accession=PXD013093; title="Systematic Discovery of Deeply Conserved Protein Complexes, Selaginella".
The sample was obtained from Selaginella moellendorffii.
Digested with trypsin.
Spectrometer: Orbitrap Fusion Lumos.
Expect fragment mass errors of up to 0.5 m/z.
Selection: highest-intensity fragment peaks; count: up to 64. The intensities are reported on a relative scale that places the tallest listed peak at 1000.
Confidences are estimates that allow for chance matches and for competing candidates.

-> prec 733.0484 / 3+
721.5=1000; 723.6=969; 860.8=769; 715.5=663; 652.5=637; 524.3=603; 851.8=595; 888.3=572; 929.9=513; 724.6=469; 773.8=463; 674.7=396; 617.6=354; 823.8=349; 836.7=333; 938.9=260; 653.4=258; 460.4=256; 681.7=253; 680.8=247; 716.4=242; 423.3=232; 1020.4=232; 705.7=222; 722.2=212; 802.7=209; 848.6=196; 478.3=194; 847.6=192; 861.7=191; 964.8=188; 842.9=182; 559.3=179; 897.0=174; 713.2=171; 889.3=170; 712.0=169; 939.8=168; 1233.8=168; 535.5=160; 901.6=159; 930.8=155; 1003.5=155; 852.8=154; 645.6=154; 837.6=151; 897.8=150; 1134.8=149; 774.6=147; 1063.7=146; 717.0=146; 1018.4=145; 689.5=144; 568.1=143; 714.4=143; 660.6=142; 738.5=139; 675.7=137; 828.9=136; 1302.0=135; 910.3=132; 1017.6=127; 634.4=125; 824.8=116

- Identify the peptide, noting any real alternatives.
  1. ASYGVGNVVSTVVQLAQTTM[+15.9949]R: very strong

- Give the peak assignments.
  y3 (423.3); b5-H2O (460.4); b5 (478.3); y4 (524.3); b6 (535.5); b12++ (568.1); b13++ (617.6); y5-H2O (634.4); y5 (652.5); y5 13C (653.4); b14++ (681.7); y6 (723.6); y6 13C (724.6); b16++ (773.8); y7 (836.7); b9 (847.6); y16++ (860.8); b18++ (888.3); y17++ (910.3); b19-H2O++ or y18-H2O++ (929.9); y18++ or b19++ (938.9); y8 (964.8); y19++ (1020.4); y9 or y20++ (1063.7); b12 (1134.8); b13 (1233.8)

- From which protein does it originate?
  Band 7 domain-containing protein (SELMODRAFT_270221, D8QNF6), residues 126 to 146 (other genes whose proteins hold it: 1).